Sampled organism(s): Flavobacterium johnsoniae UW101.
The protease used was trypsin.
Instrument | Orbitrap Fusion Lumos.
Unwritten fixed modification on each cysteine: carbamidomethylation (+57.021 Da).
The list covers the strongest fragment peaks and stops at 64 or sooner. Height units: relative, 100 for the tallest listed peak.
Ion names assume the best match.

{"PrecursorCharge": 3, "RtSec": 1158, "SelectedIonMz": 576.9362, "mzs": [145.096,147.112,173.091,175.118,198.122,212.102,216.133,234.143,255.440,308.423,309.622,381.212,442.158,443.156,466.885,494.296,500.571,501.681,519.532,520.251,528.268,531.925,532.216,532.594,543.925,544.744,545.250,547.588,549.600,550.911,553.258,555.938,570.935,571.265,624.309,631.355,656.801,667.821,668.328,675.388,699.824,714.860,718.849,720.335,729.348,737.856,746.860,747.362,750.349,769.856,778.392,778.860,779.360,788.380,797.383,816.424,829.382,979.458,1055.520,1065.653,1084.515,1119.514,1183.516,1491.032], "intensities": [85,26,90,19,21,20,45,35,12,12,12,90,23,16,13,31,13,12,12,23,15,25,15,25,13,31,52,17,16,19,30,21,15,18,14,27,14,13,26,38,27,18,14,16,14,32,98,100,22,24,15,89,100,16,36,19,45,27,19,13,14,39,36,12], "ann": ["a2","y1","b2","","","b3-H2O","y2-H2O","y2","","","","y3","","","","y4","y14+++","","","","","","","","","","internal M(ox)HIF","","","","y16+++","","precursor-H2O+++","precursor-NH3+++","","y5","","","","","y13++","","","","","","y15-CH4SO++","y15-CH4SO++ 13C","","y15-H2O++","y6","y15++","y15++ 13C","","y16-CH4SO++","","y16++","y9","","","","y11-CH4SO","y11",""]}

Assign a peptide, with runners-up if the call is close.
ATGTSKGM(ox)GGSM(ox)HIFSK
Confidence: firm, 99%